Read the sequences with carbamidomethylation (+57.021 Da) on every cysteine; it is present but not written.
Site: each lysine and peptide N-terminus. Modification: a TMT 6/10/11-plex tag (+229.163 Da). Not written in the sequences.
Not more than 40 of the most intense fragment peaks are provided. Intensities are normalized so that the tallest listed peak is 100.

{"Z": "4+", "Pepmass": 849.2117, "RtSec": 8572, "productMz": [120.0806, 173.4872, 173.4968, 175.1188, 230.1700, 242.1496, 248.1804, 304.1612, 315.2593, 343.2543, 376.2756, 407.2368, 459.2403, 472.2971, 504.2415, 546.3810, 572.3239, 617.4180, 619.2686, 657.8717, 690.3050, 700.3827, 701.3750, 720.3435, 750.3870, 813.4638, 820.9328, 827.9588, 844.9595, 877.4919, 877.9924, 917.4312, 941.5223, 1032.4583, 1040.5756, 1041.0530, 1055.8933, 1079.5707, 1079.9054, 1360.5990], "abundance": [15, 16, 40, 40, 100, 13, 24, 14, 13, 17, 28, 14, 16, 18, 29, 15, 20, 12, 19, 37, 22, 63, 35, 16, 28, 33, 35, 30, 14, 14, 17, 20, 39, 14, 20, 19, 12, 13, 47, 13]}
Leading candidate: IEYDTFGELKVPNDKYYGAQTVR
Conf.: probable, 90%
Chemical formula: C147[13C]12H244N33[15N]3O45; Calculated monoisotopic mass: 3392.8225 Da; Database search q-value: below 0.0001; Precursor neutral mass: 3392.818 Da; Order not fixed by the main ion series: Y3-D4, T5-K10, P12-D14, K15-V22
Interpreted peaks: 230.1700: whole tag; 175.1188: y1; 657.8717: y9(2+); 820.9328: y12(2+); 827.9588: b10(2+); 750.3870: b4; 1040.5756: y14-NH3(2+); 472.2971: b2; 343.2543: b1; 877.9924: b11(2+) 13C; 120.0806: F immonium; 844.9595: precursor-NH3(4+); 877.4919: b11(2+); 315.2593: a1

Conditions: Sample species: Sus scrofa domesticus. Sample details: strain: Large White; material: myocardial tissue. The digesting enzyme was trypsin. Spectra were acquired by HCD fragmentation; the instrument was Orbitrap Fusion.